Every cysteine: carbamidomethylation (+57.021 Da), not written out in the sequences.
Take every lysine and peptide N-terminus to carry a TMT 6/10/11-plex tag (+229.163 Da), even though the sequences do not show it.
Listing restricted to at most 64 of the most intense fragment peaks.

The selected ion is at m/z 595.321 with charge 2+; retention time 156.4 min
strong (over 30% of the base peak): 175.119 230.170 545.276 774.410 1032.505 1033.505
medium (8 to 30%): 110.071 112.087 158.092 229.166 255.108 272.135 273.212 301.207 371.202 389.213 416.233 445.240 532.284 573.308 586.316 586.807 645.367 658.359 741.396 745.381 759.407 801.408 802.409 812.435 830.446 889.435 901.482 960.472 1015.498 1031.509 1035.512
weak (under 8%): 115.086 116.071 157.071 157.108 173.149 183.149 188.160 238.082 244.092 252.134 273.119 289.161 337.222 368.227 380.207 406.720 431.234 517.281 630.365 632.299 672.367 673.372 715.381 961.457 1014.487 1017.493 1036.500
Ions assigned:
immonium R-NH3	112.09
y1-H2O	157.11
y1-NH3	158.09
y1	175.12
tag ion	230.17
y2-NH3	272.14
a1	273.21
y2	289.16
b1	301.21
b2	416.23
y4	431.23
a3	517.28
y5	532.28
b3	545.28
parent-H2O++	586.32
parent-NH3++	586.81
a4	630.37
y6	645.37
b4	658.36
b5-H2O	741.40
b5	759.41
y7	774.41
b6-H2O	812.44
b6	830.45
y8	889.44
b7	901.48
Shortlist:
1. ADELTAANR (almost certain)
Cleavages seen: 8 of 8
Protein: Association with the SNF1 complex (ASC) domain-containing protein (CHLRE_10g457500v5, A8I0Q1)
Residues: 48-56
Measured neutral mass: 1188.627 Da
Stretches of unproven order: none
Apparently also in the isolation window: SELGGEVDR, 2+, precursor 595.82. Ions: y3 389.21, y6 632.30, b5 673.37, y7 745.38, b6 802.41

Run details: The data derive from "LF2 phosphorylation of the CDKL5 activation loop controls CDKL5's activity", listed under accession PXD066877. Sample source (organism): Chlamydomonas reinhardtii. The sample: method: TMT 6-plex, Q Exactive Plus. Proteins were subjected to digestion with trypsin. Precursor fragmentation: HCD.